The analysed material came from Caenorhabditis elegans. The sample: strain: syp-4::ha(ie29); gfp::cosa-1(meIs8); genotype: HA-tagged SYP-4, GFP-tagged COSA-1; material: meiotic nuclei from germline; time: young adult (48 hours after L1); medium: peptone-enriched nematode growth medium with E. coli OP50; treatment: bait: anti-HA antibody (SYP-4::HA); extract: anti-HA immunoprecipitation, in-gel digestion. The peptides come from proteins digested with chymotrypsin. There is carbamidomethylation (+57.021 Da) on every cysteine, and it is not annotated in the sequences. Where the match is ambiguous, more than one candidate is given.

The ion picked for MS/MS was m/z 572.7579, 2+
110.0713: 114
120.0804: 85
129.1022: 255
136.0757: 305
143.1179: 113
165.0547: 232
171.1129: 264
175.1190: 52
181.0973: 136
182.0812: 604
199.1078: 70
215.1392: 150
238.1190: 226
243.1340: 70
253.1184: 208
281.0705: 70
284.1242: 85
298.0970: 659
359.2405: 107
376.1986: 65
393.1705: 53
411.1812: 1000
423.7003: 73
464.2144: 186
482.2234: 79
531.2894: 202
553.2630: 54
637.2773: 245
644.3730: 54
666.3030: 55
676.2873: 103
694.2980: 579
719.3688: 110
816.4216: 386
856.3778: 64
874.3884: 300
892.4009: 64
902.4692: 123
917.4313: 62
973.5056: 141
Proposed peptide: CHLPEGPTAY
Certainty: secure
Next best: none found
Modified residues: only the fixed ones | Formula: C50H73N13O16S | Precursor mass error: -0.6 ppm | Cleavages seen: 6 of 9 | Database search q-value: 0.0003 | Protein: Brix domain-containing protein F44G4.1 (F44G4.1, P54073) | Organism: Caenorhabditis elegans
Marked peaks:
immonium H 110.0713
immonium Y 136.0757
int(PT-CO) 171.1129
int(PT-H2O) 181.0973
y1 182.0812
int(PT) 199.1078
y2 253.1184
int(PEG) 284.1242
b2 298.0970
b3-H2O 393.1705
b3 411.1812
b9++ 482.2234
int(PEGPTA) 553.2630
b5 637.2773
a6 666.3030
b6-H2O 676.2873
b6 694.2980
b8-H2O 874.3884
b8 892.4009